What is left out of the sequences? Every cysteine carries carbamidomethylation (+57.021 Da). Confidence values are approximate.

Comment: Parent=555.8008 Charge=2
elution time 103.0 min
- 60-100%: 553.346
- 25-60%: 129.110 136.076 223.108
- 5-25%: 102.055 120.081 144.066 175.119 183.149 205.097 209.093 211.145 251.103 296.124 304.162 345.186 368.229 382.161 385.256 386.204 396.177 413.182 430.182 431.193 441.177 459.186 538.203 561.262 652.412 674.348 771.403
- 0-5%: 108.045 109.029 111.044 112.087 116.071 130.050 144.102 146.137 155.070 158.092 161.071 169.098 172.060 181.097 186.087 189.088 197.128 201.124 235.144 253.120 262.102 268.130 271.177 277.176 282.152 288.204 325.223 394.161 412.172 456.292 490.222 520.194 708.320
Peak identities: 112.087 -> immonium R-NH3 | 136.076 -> immonium Y | 158.092 -> y1-NH3 | 175.119 -> y1 | 181.097 -> a2 | 209.093 -> b2 | 268.130 -> a3 | 271.177 -> y2-NH3 | 277.176 -> y5(2+) | 288.204 -> y2 | 296.124 -> b3 | 368.229 -> y3-NH3 | 385.256 -> y3 | 431.193 -> a4 | 441.177 -> b4-H2O | 456.292 -> y4 | 459.186 -> b4 | 553.346 -> y5 | 652.412 -> y6
Likeliest peptide: [-17.0265]-QPSYVPAPLR
Confidence: 99%
Mass error: +0.1 ppm
Matched intensity: 44%
Source protein: LIM domain only protein 7 (LMO7, Q8WWI1)
Residues: 320-329
Taxon: Homo sapiens
Order taken from the database: Q1-P2

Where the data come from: Organism: Homo sapiens. Recorded for this sample: material: cells; extract: N-terminal peptide enrichment; fraction: high-pH reversed-phase fraction 04. The protein sample was treated with trypsin for digestion. Mass spectrometer: Q Exactive. Fragmentation method: HCD.